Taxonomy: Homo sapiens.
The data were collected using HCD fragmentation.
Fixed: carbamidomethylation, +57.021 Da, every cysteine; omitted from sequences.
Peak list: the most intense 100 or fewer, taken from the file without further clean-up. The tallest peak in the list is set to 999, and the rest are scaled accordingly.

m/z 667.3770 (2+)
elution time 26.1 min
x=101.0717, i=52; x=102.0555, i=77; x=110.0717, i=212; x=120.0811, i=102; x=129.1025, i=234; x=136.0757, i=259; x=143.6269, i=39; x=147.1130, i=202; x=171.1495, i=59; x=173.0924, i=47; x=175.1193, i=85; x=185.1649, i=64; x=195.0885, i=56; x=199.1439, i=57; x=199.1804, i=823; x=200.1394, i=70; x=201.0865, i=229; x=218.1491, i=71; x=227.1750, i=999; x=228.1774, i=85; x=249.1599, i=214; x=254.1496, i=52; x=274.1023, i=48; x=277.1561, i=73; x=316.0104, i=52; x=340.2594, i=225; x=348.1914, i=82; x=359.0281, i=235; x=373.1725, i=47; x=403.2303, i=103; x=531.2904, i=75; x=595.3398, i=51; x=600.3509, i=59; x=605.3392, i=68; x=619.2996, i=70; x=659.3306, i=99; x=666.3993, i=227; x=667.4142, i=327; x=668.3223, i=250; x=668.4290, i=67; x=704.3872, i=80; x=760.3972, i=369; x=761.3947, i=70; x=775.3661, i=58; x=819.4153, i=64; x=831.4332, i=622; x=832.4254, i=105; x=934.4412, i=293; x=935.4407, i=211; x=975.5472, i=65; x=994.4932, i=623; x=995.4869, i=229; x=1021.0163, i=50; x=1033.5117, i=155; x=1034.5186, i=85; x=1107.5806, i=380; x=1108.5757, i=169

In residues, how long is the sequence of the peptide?
Peptide length = 12 residues.

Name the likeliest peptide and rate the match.
1. LLLYATQQGQAK, probability 99%

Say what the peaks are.
147.1130 is y1, 218.1491 is y2, 403.2303 is y4, 531.2904 is y5, 760.3972 is y7, 831.4332 is y8, 994.4932 is y9, 1107.5806 is y10, 227.1750 is b2, 340.2594 is b3, 129.1025 is y1-H2O, 200.1394 is y2-H2O, 199.1804 is a2, 173.0924 is AT internal, 249.1599 is LY-CO internal, 277.1561 is LY internal, 348.1914 is LYA internal, 101.0717 is imm. Q, 136.0757 is imm. Y, 228.1774 is b2 13C, 761.3947 is y7 13C, 1108.5757 is y10 13C